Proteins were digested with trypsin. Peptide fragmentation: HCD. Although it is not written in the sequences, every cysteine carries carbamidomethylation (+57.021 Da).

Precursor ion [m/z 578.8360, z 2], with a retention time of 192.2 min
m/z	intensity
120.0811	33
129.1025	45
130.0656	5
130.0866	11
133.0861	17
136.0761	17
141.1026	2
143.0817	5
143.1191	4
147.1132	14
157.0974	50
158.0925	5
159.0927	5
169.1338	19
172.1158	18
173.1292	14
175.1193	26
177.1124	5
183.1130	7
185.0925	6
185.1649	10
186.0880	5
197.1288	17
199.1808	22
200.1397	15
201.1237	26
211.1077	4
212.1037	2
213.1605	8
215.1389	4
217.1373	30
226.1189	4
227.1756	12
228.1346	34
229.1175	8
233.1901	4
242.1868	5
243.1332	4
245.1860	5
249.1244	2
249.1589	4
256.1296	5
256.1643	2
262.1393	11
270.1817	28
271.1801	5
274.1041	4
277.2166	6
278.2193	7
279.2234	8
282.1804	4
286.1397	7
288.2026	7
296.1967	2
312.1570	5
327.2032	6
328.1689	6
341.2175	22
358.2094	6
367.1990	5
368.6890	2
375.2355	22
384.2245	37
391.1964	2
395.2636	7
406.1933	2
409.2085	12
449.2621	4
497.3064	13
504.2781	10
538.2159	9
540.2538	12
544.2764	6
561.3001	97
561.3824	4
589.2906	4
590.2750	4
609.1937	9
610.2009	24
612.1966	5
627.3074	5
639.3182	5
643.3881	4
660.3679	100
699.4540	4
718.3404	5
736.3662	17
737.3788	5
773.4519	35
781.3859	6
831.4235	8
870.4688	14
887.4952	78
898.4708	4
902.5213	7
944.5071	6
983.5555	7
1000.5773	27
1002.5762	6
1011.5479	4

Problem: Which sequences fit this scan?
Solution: [Carbamyl]-LINLVGESLR (confidence 99%)

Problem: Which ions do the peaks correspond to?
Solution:
m/z 175.1193: y1
m/z 288.2026: y2
m/z 375.2355: y3
m/z 504.2781: y4
m/z 561.3001: y5
m/z 660.3679: y6
m/z 773.4519: y7
m/z 887.4952: y8
m/z 1000.5773: y9
m/z 157.0974: b1
m/z 270.1817: b2
m/z 384.2245: b3
m/z 497.3064: b4
m/z 158.0925: y1-NH3
m/z 271.1801: y2-NH3
m/z 358.2094: y3-NH3
m/z 544.2764: y5-NH3
m/z 870.4688: y8-NH3
m/z 983.5555: y9-NH3
m/z 367.1990: b3-NH3
m/z 129.1025: a1
m/z 242.1868: a2
m/z 173.1292: int(SL-CO)
m/z 183.1130: int(SL-H2O)
m/z 185.1649: int(LV-CO)
m/z 200.1397: int(IN-CO)
m/z 201.1237: int(SL)
m/z 213.1605: int(LV)
m/z 228.1346: int(IN)
m/z 274.1041: int(GES)
m/z 286.1397: int(VGE)
m/z 327.2032: int(NLV)
m/z 341.2175: int(INL)

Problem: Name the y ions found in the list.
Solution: y1, y2, y3, y4, y5, y6, y7, y8 and y9.

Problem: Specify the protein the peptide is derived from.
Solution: Large proline-rich protein BAG6 (BAG6, P46379), residues 322 to 331.

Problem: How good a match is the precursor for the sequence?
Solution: Calculated m/z 578.8379 implies an error of -3.2 ppm.